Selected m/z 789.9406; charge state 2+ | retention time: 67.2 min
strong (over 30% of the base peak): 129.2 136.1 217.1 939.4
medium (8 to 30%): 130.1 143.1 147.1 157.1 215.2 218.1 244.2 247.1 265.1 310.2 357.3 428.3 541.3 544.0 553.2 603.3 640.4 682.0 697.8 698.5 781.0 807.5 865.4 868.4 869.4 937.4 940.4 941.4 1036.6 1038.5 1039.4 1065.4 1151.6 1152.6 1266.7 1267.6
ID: ALKDLVASIDATYAK (99%)
Modified residues: none; Chemical formula: C71H119N17O23; Theoretical neutral mass: 1577.8665 Da; Precursor mass error: +0.1 ppm; Matched intensity: 58%; Bond coverage: 9 of 14; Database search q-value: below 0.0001; Protein: Maternal DNA replication licensing factor mcm3 (mmcm3, P49739); Organism: Xenopus laevis
Fragment annotation:
129.2 → y1-H2O
939.4 → y9
136.1 → imm. Y
940.4 → y9 13C
1266.7 → y12
428.3 → b4
868.4 → y8
1267.6 → y12 13C
147.1 → y1
1038.5 → y10
541.3 → b5
1151.6 → y11
697.8 → y13 2+
218.1 → y2
157.1 → a2
1152.6 → y11 13C
640.4 → b6
869.4 → y8 13C
553.2 → y5
781.0 → prec-H2O 2+

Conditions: Organism(s): Xenopus laevis. The digest was prepared with trypsin. Fragmentation was carried out by HCD, with Orbitrap Fusion as the instrument. MS2 resolution: low (0.5 m/z tolerance).